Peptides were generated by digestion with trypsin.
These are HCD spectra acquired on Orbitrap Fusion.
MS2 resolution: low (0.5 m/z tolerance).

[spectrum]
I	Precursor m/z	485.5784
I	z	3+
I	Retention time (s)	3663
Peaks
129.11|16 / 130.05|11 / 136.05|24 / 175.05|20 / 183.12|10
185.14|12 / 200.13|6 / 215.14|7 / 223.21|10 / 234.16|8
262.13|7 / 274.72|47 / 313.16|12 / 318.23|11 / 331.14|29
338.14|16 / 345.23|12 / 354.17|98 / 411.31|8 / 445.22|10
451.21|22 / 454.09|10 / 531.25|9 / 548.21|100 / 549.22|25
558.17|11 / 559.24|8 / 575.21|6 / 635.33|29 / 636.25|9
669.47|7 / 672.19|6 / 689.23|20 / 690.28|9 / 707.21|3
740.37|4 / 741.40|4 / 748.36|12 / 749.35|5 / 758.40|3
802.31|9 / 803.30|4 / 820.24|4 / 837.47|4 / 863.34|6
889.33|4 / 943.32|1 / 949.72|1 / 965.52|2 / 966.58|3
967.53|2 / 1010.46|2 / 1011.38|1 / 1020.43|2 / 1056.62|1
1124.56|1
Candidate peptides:
1) [Carbamyl]-MRNFDLSPLYR: highly likely, 90%
Modifications: carbamylation on the N-terminus
Calculated monoisotopic mass: 1453.7136 Da
Share of listed intensity explained: 79%
Bond coverage: 8 of 10
Order taken from the database: M1-R2, Y10-R11
Annotated peaks: 548.21 (y4); 354.17 (b5++); 274.72 (y4++); 331.14 (b2); 635.33 (y5); 549.22 (y4 isotope); 136.05 (imm. Y); 451.21 (y3); 689.23 (b5-H2O); 175.05 (y1 or b1); 338.14 (y2); 345.23 (b5-H2O++); 313.16 (b2-H2O); 748.36 (y6); 318.23 (y5++); 445.22 (b3 or b7-H2O++); 223.21 (b3++); 454.09 (b7++); 690.28 (b5-H2O isotope); 531.25 (y4-NH3); 636.25 (y5 isotope); 802.31 (b6-H2O); 863.34 (y7); 575.21 (b4-NH3); 749.35 (y6 isotope); 820.24 (b6); 889.33 (b7-H2O); 707.21 (b5); 1010.46 (y8); 1124.56 (y9)